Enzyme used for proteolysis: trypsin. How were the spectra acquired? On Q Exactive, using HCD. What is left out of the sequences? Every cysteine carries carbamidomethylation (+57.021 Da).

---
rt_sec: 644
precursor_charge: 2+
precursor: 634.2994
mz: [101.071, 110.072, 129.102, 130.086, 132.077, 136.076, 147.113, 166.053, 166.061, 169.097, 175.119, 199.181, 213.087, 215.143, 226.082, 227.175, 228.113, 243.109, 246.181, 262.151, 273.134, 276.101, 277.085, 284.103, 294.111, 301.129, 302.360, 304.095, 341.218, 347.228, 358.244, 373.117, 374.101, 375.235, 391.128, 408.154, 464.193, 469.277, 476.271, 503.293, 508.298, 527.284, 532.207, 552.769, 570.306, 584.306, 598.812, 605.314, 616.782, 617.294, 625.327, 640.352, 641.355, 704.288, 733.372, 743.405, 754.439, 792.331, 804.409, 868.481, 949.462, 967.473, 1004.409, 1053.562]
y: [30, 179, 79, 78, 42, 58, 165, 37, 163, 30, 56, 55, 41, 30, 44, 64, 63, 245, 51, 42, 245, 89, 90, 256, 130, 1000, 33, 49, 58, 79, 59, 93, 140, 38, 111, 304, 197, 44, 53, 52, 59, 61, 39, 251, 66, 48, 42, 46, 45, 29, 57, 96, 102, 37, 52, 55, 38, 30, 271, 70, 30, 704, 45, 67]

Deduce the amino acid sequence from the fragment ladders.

Neutral mass 1266.584 Da (precursor m/z 634.2994, 2+).

y series (read from the C-terminus; start 19.018, water plus a proton):
y1 147.113: +128.095 = K
y2 246.181: +99.068 = V
y3 347.228: +101.047 = T
y4 476.271: +129.043 = E
y5 605.314: +129.043 = E
y6 733.372: +128.058 = Q
y7 804.409: +71.037 = A
y8 967.473: +163.064 = Y
End of the y ladder to MH+: 300.12 = a gap (could be H + Y, or N + W, in either order)

b ions read from the N-terminal end; the starting point is a proton (1.007):
b2 301.129: +300.122 = a gap (could be H + Y, or N + W, in either order)
b3 464.193: +163.064 = Y
b ion 792.331: +328.138 = an open gap

These steps get as far as {300.122}YAQEETVK, leaving the gaps open.

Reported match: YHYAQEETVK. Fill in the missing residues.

300.122 = YH (calculated 300.122)
Calculated mass 1266.588 Da; observed 1266.584 Da.

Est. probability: 0.99
Ion assignments: b2 = 301.129, y8 = 967.473, y7 = 804.409, y9 2+ = 552.769, a2 = 273.134, b3 = 464.193, immonium H = 110.072, y1 = 147.113, y1-H2O = 129.102, y3 = 347.228, y1-NH3 = 130.086, immonium Y = 136.076, y4 = 476.271, y6 = 733.372, y2 = 246.181, y5 = 605.314, b8-H2O = 1004.409, immonium Q = 101.071, b6 = 792.331, y8-H2O = 949.462